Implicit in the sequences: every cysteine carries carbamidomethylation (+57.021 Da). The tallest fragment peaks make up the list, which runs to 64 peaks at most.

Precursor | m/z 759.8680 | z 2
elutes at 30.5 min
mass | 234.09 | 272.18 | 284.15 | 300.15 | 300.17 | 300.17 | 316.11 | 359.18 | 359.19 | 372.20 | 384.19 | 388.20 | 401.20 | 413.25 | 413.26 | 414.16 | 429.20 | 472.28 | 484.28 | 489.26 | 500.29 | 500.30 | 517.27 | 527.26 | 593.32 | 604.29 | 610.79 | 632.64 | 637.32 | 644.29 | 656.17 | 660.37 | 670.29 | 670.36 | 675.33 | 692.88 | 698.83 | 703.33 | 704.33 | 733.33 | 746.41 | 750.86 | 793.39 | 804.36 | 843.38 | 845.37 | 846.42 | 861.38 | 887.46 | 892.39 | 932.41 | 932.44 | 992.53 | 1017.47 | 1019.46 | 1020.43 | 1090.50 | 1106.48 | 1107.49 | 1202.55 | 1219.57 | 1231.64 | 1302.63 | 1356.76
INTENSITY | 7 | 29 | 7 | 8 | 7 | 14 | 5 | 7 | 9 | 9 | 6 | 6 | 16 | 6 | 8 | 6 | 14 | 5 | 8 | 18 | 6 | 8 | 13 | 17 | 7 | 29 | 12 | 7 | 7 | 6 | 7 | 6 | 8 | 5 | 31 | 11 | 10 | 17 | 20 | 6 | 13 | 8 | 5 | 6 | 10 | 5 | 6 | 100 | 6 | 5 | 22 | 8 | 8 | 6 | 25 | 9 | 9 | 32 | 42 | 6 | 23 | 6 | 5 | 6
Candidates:
1) LWISSAGEAN(deam)GAWR - 99%
Elemental formula: C68H99N19O21
Error: -3.2 ppm
Backbone bonds with an ion: 10 of 13
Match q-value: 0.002
Annotated peaks: a2 272.18, b2 300.17, internal EAN(deam) 316.11, internal ISSA 359.19, b3 413.25, y4 489.26, b4 500.29, y5 604.29, y6 675.33, y13++ 703.33, p-H2O++ 750.86, y7 804.36, y8-H2O 843.38, y8 861.38, y9 932.41, y10 1019.46, y11 1106.48, y11 isotope 1107.49, y12-NH3 1202.55, y12 1219.57

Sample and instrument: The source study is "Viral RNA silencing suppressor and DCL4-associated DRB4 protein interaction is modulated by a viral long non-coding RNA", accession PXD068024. The analysed material came from Nicotiana benthamiana. The study searches for host protein partners of the beet necrotic yellow vein virus silencing suppressor p14 in Nicotiana benthamiana leaves. Partners were captured by anti-Flag immunoprecipitation of transiently expressed Flag-p14 (against untagged p14) and by TurboID proximity labelling of TurboID-EYFP-p14 (against TurboID-EYFP), three biological replicates per construct, followed by LC-MS/MS. Recorded for this sample: material: leaf; treatment: TurboID-EYFP-p14 (bait); extract: streptavidin enrichment of biotinylated proteins; dose: 200 µM biotin; time: 40 h post-infiltration plus 6 h biotin; method: timsTOF Pro 2, DDA. Protease for the digest: trypsin.